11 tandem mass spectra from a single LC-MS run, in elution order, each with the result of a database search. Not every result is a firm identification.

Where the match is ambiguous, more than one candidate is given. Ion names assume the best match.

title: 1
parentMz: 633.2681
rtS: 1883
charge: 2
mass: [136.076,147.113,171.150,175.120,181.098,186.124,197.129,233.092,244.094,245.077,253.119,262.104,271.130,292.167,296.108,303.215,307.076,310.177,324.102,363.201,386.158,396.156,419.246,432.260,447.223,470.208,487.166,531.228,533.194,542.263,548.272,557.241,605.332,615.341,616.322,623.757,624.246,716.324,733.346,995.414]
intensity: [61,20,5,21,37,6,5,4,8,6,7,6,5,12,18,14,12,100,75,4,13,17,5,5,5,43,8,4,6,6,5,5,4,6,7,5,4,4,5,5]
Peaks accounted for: y2 +QD at 262.104; y4 +GK at 447.223; y5 +T at 548.272; y7 +AN at 733.346; y9 +DM(+15.99) at 995.414; b2 +(+42.01)-ID at 271.130; b3 +D at 386.158; b4 +M(+15.99) at 533.194; y2-H2O at 244.094; y2-NH3 at 245.077; y7-NH3 at 716.324; b2-H2O at 253.119
Possible identities:
1) (+42.01)-IDDM(+15.99)ANTGKQD - uncertain, 40%
2) other - uncertain, 60%

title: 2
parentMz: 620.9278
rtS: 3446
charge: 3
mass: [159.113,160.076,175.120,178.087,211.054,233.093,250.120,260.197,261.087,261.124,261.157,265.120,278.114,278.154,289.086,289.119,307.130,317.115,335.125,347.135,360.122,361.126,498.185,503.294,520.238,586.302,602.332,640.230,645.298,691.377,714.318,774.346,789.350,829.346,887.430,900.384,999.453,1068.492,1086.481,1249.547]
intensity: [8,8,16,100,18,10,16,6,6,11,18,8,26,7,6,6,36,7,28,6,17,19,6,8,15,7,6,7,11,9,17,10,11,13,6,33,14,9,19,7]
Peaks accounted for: y2 +NK at 261.157; y5 +SGD at 520.238; y7 +GH at 714.318; y8 +D at 829.346; y9 +A at 900.384; y10 +V at 999.453; y11 +S at 1086.481; y12 +Y at 1249.547; b2 +(+42.01)-YE at 335.125; b3 +Y at 498.185; b2-H2O at 317.115; a1 at 178.087; a2 at 307.130; internal YN-CO at 250.120; internal YN at 278.114
Possible identities:
1) (+42.01)-YEYNYSVADGHSGDNK - probable, 85%
2) other - outside chance, 15%
Mods: acetylation on the N-terminus | Error: +0.9 ppm | Share of listed intensity explained: 60% | Bond coverage: 10 of 15 | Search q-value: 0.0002 | Stretches of unproven order: Y1-E2, G10-H11, S12-D14, N15-K16

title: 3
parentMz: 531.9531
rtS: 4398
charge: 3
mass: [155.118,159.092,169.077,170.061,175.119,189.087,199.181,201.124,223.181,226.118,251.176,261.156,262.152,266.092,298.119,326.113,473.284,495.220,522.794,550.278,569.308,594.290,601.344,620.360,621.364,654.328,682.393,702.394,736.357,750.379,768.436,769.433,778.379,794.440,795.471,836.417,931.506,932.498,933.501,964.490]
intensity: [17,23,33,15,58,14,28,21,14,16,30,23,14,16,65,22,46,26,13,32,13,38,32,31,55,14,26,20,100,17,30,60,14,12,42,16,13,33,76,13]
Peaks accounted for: y1 +R at 175.119; y4 +GIQ at 473.284; y5 +Q at 601.344; y6 +T at 702.394; b4 at 495.220; b5 +V at 594.290; b7 +PS at 778.379; a2 at 201.124; a7 at 750.379
Possible identities:
1) DLEHVPSLTQGIQR as its M+1 isotope - secure, 99%
Mods: none | Share of listed intensity explained: 23% | Bond coverage: 7 of 13 | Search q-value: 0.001 | Stretches of unproven order: D1-H4, P6-S7, G11-Q13

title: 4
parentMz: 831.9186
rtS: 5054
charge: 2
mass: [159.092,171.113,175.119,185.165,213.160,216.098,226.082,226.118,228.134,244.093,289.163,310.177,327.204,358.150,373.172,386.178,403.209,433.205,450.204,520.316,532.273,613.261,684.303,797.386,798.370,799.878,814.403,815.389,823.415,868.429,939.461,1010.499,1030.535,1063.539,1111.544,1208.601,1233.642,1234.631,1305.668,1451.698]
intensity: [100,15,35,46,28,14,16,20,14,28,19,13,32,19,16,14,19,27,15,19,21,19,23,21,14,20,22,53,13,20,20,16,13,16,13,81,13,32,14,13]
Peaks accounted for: none made
Possible identities: unknown

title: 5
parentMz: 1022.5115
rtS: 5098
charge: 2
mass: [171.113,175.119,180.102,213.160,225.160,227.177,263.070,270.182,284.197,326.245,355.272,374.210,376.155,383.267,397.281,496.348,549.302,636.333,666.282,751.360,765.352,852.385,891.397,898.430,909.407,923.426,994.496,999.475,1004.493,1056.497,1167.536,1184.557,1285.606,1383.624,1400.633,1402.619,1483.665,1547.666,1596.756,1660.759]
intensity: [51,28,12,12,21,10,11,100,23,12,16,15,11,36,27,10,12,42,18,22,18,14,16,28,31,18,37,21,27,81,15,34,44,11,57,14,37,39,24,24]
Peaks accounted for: y1 +R at 175.119; y5 at 549.302; y6 +S at 636.333; y7 +D at 751.360; y8 +F at 898.430; y9 +T at 999.475; y10 +G at 1056.497; y11 +Q at 1184.557; y12 +T at 1285.606; y13 +D at 1400.633; y14 +M(+15.99) at 1547.666; y15 +L at 1660.759; b2 +VA at 171.113; b3 +V at 270.182; b4 +L at 383.267; b5 +L at 496.348; y11-NH3 at 1167.536; y14-CH4SO at 1483.665; y15-CH4SO at 1596.756; a4 at 355.272; internal VL at 213.160; internal LL at 227.177; internal M(+15.99)D at 263.070; internal AVL at 284.197; internal VLL at 326.245; internal LLM(+15.99) at 374.210; internal LM(+15.99)D at 376.155; internal AVLL at 397.281
Possible identities:
1) VAVLLM(+15.99)DTQGTFDSSSTVR as its M+1 isotope - secure, 99%
Mods: oxidation on M6 | Share of listed intensity explained: 78% | Bond coverage: 14 of 18 | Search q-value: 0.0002 | Source protein: GB1/RHD3-type G domain-containing protein (101737960, A0A8R2ANI8) | Position in protein: 117-135 | Stretches of unproven order: V1-A2, S15-V18

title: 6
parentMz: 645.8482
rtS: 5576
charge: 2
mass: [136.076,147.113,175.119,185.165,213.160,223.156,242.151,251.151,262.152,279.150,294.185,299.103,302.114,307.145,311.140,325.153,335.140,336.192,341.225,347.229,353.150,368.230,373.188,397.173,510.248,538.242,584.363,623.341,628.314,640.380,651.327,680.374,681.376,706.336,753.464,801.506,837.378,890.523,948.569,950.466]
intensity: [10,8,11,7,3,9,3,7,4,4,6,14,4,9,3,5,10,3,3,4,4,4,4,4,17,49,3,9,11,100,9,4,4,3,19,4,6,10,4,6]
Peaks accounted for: y1 +R at 175.119; y6 at 640.380; y7 +I at 753.464; y8 +H at 890.523; b3 +FN(-17.03)G at 302.114; b5 +VH at 538.242; b6 +I at 651.327; y3-NH3 at 368.230; a5 at 510.248; internal HI-CO at 223.156; internal HI at 251.151
Possible identities:
1) FN(-17.03)GVHIPASPLR - uncertain, 40%
2) other - uncertain, 60%

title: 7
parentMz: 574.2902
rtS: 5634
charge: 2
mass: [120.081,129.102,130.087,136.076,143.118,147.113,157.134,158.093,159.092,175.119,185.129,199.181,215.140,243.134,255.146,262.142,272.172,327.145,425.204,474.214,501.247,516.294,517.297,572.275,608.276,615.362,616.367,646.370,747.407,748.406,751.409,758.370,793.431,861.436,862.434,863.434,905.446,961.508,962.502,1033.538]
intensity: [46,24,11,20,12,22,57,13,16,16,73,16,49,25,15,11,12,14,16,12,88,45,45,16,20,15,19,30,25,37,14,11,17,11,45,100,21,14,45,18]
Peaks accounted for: y1 +K at 147.113; y2 +D at 262.142; y3 +Y at 425.204; y4 +F at 572.275; y6 +SV at 758.370; y7 +F at 905.446; b2 +LE at 243.134; y1-H2O at 129.102; y1-NH3 at 130.087; a2 at 215.140; imm. F at 120.081; imm. Y at 136.076
Possible identities:
1) LEFSVFYDK - probable, 95%
Mods: none | Error: +5.3 ppm | Share of listed intensity explained: 24% | Bond coverage: 6 of 8 | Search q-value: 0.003 | Stretches of unproven order: L1-E2, S4-V5

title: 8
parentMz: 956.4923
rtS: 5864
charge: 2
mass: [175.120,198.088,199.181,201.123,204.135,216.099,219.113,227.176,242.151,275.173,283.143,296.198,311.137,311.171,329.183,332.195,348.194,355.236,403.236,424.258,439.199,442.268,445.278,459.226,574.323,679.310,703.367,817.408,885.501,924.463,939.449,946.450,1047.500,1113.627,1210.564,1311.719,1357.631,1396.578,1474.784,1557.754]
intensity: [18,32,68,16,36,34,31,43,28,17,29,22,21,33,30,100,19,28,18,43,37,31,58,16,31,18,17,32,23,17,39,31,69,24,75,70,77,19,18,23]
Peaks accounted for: none made
Possible identities: no reliable match

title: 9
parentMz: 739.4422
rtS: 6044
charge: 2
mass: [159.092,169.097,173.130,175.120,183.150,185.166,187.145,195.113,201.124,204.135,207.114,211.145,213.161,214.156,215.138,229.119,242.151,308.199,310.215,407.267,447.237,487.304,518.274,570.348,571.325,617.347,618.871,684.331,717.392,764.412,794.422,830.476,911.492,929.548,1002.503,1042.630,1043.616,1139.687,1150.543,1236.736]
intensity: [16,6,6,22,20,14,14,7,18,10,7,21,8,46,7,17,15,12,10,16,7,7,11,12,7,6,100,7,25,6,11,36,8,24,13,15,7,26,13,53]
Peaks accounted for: y1 +R at 175.120; y4 +AQI at 487.304; y6 +TE at 717.392; y7 +I at 830.476; y8 +V at 929.548; y9 +L at 1042.630; y10 +P at 1139.687; y10(2+) at 570.348; y11 +P at 1236.736; y11(2+) at 618.871; b2 +(+57.02)-LA at 242.151; a2 at 214.156; internal AP at 169.097; internal PL-CO at 183.150; internal LV-CO at 185.166; internal PP at 195.113; internal PL at 211.145; internal LV at 213.161; internal PPL at 308.199; internal PLV at 310.215; internal PPLV at 407.267
Possible identities:
1) (+57.02)-LAPPLVITEAQIR - favoured, 70%
2) other - outside chance, 30%

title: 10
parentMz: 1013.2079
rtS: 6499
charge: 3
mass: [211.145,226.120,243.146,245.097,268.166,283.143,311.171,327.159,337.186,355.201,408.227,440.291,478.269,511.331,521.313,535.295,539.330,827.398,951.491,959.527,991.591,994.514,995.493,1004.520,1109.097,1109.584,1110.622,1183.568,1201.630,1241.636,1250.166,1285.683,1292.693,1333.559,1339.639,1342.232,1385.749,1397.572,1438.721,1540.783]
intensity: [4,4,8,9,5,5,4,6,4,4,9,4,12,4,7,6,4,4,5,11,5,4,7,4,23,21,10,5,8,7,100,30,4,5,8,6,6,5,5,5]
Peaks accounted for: y8 at 959.527; y21(2+) at 1109.097; y23(2+) +GQ at 1201.630; y24(2+) +P at 1250.166; y25(2+) +A at 1285.683; y26(2+) +L at 1342.232; y27(2+) +S at 1385.749; b3 +GPL at 268.166; b4 +S at 355.201; b6 +LA at 539.330; y24-NH3(2+) at 1241.636; b4-H2O at 337.186; b6-H2O at 521.313; a6 at 511.331; internal PL at 211.145; internal QP at 226.120; internal PGQ at 283.143
Possible identities:
1) GPLSLAPGQPANVLGAD(-18.01)GRPLDTLEVNLDR - outside chance, 15%
2) GPLSLAPGQPANVLGADGRPLD(-18.01)TLEVNLDR - outside chance, 15%
3) other - favoured, 70%
Localization is not certain.

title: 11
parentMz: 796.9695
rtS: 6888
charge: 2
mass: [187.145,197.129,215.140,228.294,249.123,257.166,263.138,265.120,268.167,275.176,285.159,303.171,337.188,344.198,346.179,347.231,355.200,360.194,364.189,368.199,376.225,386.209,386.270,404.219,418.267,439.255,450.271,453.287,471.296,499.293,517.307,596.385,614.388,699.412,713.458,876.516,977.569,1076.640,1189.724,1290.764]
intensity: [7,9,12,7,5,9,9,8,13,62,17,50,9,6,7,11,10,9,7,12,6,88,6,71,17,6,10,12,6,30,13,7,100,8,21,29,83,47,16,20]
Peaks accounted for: y3 +SIK at 347.231; y4 +A at 418.267; y6 +PV at 614.388; y7 +V at 713.458; y8 +Y at 876.516; y9 +T at 977.569; y10 +V at 1076.640; y11 +L at 1189.724; y12 +T at 1290.764; b2 +(+42.01)-LF at 303.171; b3 +T at 404.219; b4 +L at 517.307; b2-H2O at 285.159; b3-H2O at 386.209; b4-H2O at 499.293; b6-H2O at 699.412; a2 at 275.176; a3 at 376.225; internal TL-CO at 187.145; internal VP at 197.129; internal TL at 215.140; internal FT at 249.123; internal YV at 263.138; internal TY at 265.120; internal PVA at 268.167; internal VTY-H2O at 346.179; internal PVAS at 355.200; internal YVP at 360.194; internal VTY at 364.189
Possible identities:
1) (+42.01)-LFTLVTYVPVASIK - probable, 85%
2) other - outside chance, 15%
Mods: acetylation on the N-terminus | Error: +1.2 ppm | Share of listed intensity explained: 90% | Bond coverage: 9 of 13 | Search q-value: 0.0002 | Source protein: Large ribosomal subunit protein eL31 (RpL31, Q5UAQ7) | Position in protein: 99-112 | Stretches of unproven order: L1-F2, P9-V10, S12-K14

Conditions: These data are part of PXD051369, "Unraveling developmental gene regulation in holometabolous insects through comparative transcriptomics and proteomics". Material from Bombyx mori was analysed. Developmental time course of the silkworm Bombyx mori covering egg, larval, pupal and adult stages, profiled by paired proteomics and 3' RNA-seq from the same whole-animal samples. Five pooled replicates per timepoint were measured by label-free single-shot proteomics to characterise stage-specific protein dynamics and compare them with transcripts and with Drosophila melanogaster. Sample conditions: material: whole animal; time: pupa, day 3 post-pupation; stage: pupa. Proteolysis: trypsin. Measured on Orbitrap Exploris 480 (HCD).